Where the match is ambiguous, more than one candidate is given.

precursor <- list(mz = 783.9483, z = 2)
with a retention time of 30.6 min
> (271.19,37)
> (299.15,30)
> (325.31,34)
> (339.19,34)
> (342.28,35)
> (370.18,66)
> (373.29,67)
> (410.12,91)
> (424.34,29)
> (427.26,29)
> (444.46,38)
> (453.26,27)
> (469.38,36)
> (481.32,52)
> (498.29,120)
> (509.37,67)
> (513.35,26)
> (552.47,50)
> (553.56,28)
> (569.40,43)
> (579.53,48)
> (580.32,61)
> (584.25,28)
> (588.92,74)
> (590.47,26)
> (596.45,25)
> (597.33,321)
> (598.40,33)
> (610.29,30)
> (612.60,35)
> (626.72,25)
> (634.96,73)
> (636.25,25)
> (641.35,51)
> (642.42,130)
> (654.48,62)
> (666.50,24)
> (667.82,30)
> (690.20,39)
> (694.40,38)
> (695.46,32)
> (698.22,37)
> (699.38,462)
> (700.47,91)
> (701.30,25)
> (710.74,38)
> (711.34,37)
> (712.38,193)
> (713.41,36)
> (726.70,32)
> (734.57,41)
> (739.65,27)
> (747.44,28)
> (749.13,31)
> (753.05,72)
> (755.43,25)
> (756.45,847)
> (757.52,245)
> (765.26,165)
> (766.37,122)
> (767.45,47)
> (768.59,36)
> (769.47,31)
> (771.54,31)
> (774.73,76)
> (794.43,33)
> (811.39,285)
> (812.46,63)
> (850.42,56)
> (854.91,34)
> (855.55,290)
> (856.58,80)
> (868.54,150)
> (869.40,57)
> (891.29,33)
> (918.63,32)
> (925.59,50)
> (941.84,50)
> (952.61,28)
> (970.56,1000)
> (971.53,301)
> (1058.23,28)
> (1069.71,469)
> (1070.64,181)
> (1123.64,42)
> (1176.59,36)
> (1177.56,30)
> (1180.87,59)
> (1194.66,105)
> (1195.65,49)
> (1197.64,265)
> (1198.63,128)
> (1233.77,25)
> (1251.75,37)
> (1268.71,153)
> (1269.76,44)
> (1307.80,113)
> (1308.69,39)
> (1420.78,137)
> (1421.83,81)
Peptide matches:
#1 VAGAAQVDVGGPTALIK, probability 99%
Explained intensity: 76%
Observed mass: 1565.882 Da
Fragment matches:
373.29 y3
444.46 y4
642.42 y6
699.38 y7
756.45 y8
855.55 y9
970.56 y10
1069.71 y11
1197.64 y12
1268.71 y13
299.15 b4
370.18 b5
498.29 b6
597.33 b7
712.38 b8
811.39 b9
868.54 b10
925.59 b11
1123.64 b13
1194.66 b14
1307.80 b15
1420.78 b16
427.26 y4-NH3
952.61 y10-H2O
1251.75 y13-NH3
481.32 b6-NH3
580.32 b7-NH3
694.40 b8-H2O
794.43 b9-NH3
850.42 b10-H2O
1176.59 b14-H2O
271.19 a4
342.28 a5
569.40 a7
598.40 b7 iso1
700.47 y7 iso1
713.41 b8 iso1
757.52 y8 iso1
812.46 b9 iso1
856.58 y9 iso1
869.40 b10 iso1
971.53 y10 iso1
1070.64 y11 iso1
1195.65 b14 iso1
1198.63 y12 iso1
1269.76 y13 iso1
1308.69 b15 iso1
1421.83 b16 iso1

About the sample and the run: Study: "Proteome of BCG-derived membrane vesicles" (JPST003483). The specimen is from Mycobacterium tuberculosis variant bovis BCG. The sample: strain: BCG; material: membrane vesicles; extract: SDS-PAGE in-gel tryptic digest. Proteolysis was carried out with trypsin. Mass spectrometer used: LTQ Orbitrap Velos Pro. The fragment scans are low resolution (about ±0.5 m/z).